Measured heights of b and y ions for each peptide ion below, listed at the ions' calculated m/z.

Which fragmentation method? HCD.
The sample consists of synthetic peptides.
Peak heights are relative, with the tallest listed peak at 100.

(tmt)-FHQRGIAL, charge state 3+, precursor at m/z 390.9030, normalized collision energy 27
132.102 29 y1
203.139 12 y2
257.652 5 b2^2
321.682 1 b3^2
377.239 7 b1
397.735 1 y7^2
399.732 7 b4^2
428.243 26 b5^2
484.785 75 b6^2
514.298 4 b2
520.304 100 b7^2
657.404 7 y6

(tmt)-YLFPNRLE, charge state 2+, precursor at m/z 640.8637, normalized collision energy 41
148.060 6 y1
261.145 5 y2
393.234 78 b1
417.246 7 y3
506.318 100 b2
510.795 17 b6^2
531.289 4 y4
628.341 41 y5
653.386 100 b3
775.410 19 y6
864.482 16 b5
888.494 30 y7

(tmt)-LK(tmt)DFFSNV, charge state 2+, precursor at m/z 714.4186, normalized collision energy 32
232.129 8 y2
319.161 5 y3
343.254 10 b1
481.807 31 b4^2
555.342 61 b5^2
598.858 52 b6^2
613.298 3 y5
655.879 100 b7^2
700.512 3 b2
815.539 10 b3
962.608 3 b4
1085.583 7 y7
1109.676 5 b5
1196.708 3 b6

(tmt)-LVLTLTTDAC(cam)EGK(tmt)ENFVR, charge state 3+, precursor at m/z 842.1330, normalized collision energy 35
175.119 43 y1
274.187 5 y2
343.254 78 b1
421.256 4 y3
442.323 64 b2
535.299 22 y4
539.814 30 y7^2
555.407 46 b3
604.335 5 y8^2
656.454 41 b4
664.341 6 y5
684.351 6 y9^2
719.869 100 y10^2
769.539 27 b5
777.383 4 y11^2
870.586 15 b6
878.430 12 y13^2
931.029 4 b13^2
934.972 12 y14^2
985.496 22 y15^2
995.550 12 b14^2
1042.038 32 y16^2
1052.572 11 b15^2
1078.621 12 y7
1086.661 36 b8
1091.572 27 y17^2
1157.698 7 b9
1175.640 17 b17^2
1207.663 6 y8
1367.694 10 y9
1438.731 15 y10
1446.771 4 b11
1553.758 8 y11
1755.853 10 y13
1868.937 6 y14
1969.985 5 y15

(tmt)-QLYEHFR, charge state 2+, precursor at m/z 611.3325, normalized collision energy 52
175.119 61 y1
322.187 14 y2
358.229 100 b1
459.246 16 y3
471.313 65 b2
588.289 3 y4
634.376 30 b3
763.419 11 b4

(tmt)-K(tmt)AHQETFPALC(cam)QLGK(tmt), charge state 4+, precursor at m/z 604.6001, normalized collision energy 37
351.547 2 b5^3
376.276 13 y1
385.229 5 b6^3
398.266 5 b3^2
417.739 1 y5^2
433.297 100 y2
434.252 3 b7^3
462.295 8 b4^2
466.603 3 b8^3
490.282 3 b9^3
526.816 18 b5^2
546.381 40 y3
577.340 40 b6^2
587.428 2 b1
650.874 90 b7^2
674.440 15 y4
699.401 19 b8^2
734.919 82 b9^2
791.461 17 b10^2
795.524 3 b3
834.471 7 y5
871.477 1 b11^2
935.506 2 b12^2
1052.625 2 b5
1153.673 2 b6
1300.741 3 b7

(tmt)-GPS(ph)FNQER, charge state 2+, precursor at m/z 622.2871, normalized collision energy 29
175.119 100 y1
287.192 55 b1
304.162 14 y2
384.244 3 b2
432.220 13 y3
546.263 14 y4
551.243 8 b3
693.331 51 y5
812.354 6 b5
940.413 5 b6
957.383 2 y7
1069.455 9 b7

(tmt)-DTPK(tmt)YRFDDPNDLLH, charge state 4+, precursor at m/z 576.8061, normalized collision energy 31
156.077 62 y1
269.161 7 y2
345.197 4 b1
354.687 1 y6^2
382.245 3 y3
407.245 2 b6^3
450.781 4 b4^2
494.610 18 b8^3
532.952 89 b9^3
565.303 2 b10^3
603.318 4 b11^3
641.660 100 b12^3
654.009 1 y14^3
679.354 38 b13^3
708.367 15 y6
717.049 20 b14^3
741.411 3 b8^2
798.925 11 b9^2
823.394 1 y7
961.986 16 b12^2
1018.528 9 b13^2

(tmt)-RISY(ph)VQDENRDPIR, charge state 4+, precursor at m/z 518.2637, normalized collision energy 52
175.119 80 y1
193.132 3 y3^2
193.639 20 b1^2
250.181 2 b2^2
288.203 7 y2
293.697 28 b3^2
385.256 100 y3
385.717 4 y6^2
415.212 24 b4^2
450.238 3 y7^2
464.746 9 b5^2
499.355 2 b2
500.283 4 y4
524.257 1 b10^3
528.776 7 b6^2
586.289 11 b7^2
586.387 3 b3
707.832 1 b9^2
829.417 3 b4

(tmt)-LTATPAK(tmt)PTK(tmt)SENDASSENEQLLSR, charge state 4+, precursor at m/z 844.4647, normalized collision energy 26
175.119 7 y1
262.151 4 y2
343.254 10 b1
375.235 3 y3
444.302 2 b2
488.319 2 y4
515.339 2 b3
566.369 4 b10^3
571.371 42 b7^2
595.380 1 b11^3
616.387 15 b4
638.394 21 b12^3
670.421 1 b9^2
676.408 5 b13^3
714.751 100 b14^3
738.430 15 b15^3
745.420 1 y6
767.440 9 b16^3
796.451 7 b17^3
839.465 16 b18^3
859.463 6 y7
864.461 2 y19^3
877.480 4 b19^3
920.494 25 b20^3
954.173 3 y22^3
963.180 7 b21^3
977.852 2 y23^3
988.506 2 y8
1000.875 6 b22^3
1011.535 11 y24^3
1038.569 4 b23^3
1067.580 7 b24^3
1117.559 18 y18^2
1162.570 5 y10
1233.607 19 y11
1348.634 1 y12
1462.677 3 y13

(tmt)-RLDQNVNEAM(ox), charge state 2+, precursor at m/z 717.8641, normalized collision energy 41
166.053 62 y1
237.090 25 y2
386.271 18 b1
428.746 79 b5^2
478.280 32 b6^2
499.355 5 b2
535.301 100 b7^2
599.823 40 b8^2
614.382 73 b3
635.341 7 b9^2
742.441 13 b4
856.484 48 b5
955.552 11 b6
1069.595 20 b7
1198.638 12 b8

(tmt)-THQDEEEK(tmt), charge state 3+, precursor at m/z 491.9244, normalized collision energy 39
234.642 18 b2^2
298.671 44 b3^2
331.218 26 b1
356.185 100 b4^2
376.276 59 y1
420.706 27 b5^2
468.277 89 b2
485.227 7 b6^2
505.318 54 y2
634.361 54 y3
711.362 11 b4
763.404 26 y4
878.430 21 y5

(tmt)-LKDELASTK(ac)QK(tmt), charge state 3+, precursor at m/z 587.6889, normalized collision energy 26
252.671 2 y2^2
293.692 3 b3^2
337.724 27 y3^2
358.213 9 b4^2
376.276 66 y1
388.247 16 y4^2
414.755 11 b5^2
431.763 14 y5^2
450.274 10 b6^2
467.282 4 y6^2
471.349 9 b2
493.790 2 b7^2
504.334 100 y2
523.824 3 y7^2
544.313 2 b8^2
586.376 12 b3
629.366 5 b9^2
674.440 38 y3
715.419 20 b4
775.488 17 y4
828.503 16 b5
862.520 25 y5
899.540 28 b6
933.557 9 y6
986.572 10 b7
1087.620 5 b8